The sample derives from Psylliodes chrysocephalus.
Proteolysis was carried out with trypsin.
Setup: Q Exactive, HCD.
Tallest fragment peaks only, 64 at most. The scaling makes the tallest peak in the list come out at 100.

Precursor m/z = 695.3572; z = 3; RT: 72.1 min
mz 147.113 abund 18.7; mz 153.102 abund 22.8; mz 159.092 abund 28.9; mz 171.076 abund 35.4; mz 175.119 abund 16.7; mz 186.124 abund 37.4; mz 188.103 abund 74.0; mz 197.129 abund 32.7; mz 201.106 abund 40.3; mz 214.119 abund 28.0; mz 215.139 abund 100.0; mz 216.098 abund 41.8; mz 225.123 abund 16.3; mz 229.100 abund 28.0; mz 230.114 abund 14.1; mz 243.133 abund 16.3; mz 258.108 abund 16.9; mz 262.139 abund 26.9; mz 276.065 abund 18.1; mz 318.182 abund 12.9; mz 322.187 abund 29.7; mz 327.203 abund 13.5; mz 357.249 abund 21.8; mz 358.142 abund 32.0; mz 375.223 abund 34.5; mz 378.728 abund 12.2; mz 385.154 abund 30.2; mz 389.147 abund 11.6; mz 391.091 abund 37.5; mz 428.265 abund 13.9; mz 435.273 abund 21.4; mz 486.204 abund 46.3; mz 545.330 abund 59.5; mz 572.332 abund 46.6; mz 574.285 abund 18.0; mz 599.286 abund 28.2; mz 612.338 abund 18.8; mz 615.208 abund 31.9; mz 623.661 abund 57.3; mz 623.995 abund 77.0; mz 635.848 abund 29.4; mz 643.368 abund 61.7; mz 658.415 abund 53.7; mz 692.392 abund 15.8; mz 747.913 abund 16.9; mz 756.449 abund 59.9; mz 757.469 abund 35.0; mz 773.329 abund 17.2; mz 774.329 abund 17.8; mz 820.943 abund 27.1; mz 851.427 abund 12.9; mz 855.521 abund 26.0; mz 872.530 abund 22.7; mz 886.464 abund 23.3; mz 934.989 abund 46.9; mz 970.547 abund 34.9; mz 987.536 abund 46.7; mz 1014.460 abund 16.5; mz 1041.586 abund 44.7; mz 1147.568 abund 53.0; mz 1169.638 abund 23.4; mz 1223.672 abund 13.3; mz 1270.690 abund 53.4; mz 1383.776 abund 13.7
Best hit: NTPMEQITQADVLAHLFR [firm, 99%]
Calculated mass: 2083.0521 Da
Share of listed intensity explained: 48%
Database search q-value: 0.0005
Taxon: Psylliodes chrysocephalus
Residues whose order the peaks leave open: N1-T2, E5-Q6
Fragment assignments: y1 (175.119), a2 (188.103), b2 (216.098), y2 (322.187), internal PME (358.142), y6++ (378.728), internal MEQ (389.147), y7++ (428.265), y3 (435.273), internal PMEQ (486.204), y4 (572.332), internal PMEQI (599.286), y16+++ (623.661), y16+++ isotope (623.995), y11++ (635.848), y5 (643.368), y12++ (692.392), y13-NH3++ (747.913), y6 (756.449), y14++ (820.943), y7 (855.521), y15++ (886.464), y16++ (934.989), y8 (970.547), y9 (1041.586), y10 (1169.638), y11 (1270.690), y12 (1383.776)